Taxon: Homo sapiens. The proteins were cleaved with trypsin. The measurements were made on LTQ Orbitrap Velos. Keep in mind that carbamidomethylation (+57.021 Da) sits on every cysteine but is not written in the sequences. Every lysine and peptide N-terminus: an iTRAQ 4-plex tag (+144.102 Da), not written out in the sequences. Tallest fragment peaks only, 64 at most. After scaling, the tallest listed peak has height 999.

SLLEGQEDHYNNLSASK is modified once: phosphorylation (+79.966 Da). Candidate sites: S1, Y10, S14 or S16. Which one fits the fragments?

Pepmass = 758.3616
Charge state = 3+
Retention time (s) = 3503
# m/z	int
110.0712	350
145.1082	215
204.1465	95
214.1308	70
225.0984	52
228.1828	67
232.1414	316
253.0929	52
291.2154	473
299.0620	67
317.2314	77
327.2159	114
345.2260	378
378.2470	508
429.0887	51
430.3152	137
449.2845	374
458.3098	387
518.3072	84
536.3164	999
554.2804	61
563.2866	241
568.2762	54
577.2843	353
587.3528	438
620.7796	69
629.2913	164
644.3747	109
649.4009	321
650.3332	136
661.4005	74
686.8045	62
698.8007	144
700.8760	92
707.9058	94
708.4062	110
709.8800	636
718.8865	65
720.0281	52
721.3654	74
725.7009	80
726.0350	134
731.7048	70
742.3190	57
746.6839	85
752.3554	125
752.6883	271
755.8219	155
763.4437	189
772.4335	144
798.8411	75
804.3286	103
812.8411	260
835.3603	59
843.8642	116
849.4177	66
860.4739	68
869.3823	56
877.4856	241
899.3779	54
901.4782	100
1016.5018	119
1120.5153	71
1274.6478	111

y_4+ at 536.3164, y_5+ at 649.4009 and b_12++ at 812.8411 can be matched with the modification on Y10, but not with it on S14. y_2+ at 378.2470, y_3+ at 449.2845 and y_4+ at 536.3164 can be explained by Y10 but not by S16. Take b_2+ at 345.2260, b_3+ at 458.3098 and b_4+ at 587.3528: this evidence fits Y10 and not S1. With the modification at Y10, the peptide reads SLLEGQEDHY(ph)NNLSASK.

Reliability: near certain
Fragment assignments:
536.3164  y_4+
378.2470  y_2+
291.2154  y_1+
587.3528  b_4+
458.3098  b_3+
345.2260  b_2+
449.2845  y_3+
577.2843  b_9++
110.0712  immonium H
649.4009  y_5+
232.1414  b_1+
752.6883  prec-NH3+++
812.8411  b_12++
877.4856  y_7+
145.1082  intact tag
763.4437  y_6+
629.2913  y_9++
755.8219  b_11++
698.8007  b_10++
772.4335  b_6+
430.3152  a_3+
726.0350  prec-H3PO4+++ M+1
752.3554  prec-H2O+++
1016.5018  b_8+
843.8642  y_13++
327.2159  b_2-H2O+
644.3747  b_5+
804.3286  b_12-NH3++
901.4782  b_7+
204.1465  a_1+
518.3072  y_4-H2O+
725.7009  prec-H3PO4+++
317.2314  a_2+
1120.5153  y_8+
620.7796  y_9-NH3++
686.8045  y_10++
835.3603  y_13-NH3++
742.3190  y_11-H2O++
869.3823  b_13++
568.2762  b_9-H2O++
899.3779  y_14-H2O++
253.0929  DH internal
225.0984  DH-CO internal